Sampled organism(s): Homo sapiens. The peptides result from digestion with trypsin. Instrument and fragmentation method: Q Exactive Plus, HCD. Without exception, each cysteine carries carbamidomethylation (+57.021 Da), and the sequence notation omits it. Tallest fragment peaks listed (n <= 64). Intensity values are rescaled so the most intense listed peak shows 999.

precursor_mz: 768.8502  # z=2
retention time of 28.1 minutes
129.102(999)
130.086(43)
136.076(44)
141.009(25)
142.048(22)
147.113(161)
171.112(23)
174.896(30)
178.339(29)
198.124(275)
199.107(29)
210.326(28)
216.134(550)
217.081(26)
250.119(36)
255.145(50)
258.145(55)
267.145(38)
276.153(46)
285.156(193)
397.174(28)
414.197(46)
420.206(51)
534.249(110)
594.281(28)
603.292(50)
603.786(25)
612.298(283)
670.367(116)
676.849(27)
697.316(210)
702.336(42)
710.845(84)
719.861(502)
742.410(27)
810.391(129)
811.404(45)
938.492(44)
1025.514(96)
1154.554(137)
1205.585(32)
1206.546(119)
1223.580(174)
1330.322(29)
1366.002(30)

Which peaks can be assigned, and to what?
129.102 (y1-H2O+), 216.134 (b2+), 719.861 (parent-H3PO4++), 612.298 (y11-H3PO4++), 198.124 (b2-H2O+), 697.316 (y6+), 285.156 (b3-H3PO4+), 1223.580 (y11-H3PO4+), 147.113 (y1+), 1154.554 (y10+), 810.391 (y7+), 534.249 (y5+), 1025.514 (y9+), 258.145 (y2-H2O+), 420.206 (y4+), 276.153 (y2+), 414.197 (b4-H3PO4+), 136.076 (imm Y), 938.492 (y8+), 130.086 (y1-NH3+), 199.107 (b2-NH3+), 742.410 (b7-H3PO4+), 217.081 (ES internal)

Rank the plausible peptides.
SKS(+79.97)ESKLYNGSEK
Assignment confidence: 0.99

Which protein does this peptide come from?
Oxysterol-binding protein-related protein 8 (OSBPL8, Q9BZF1), residues 95 to 107.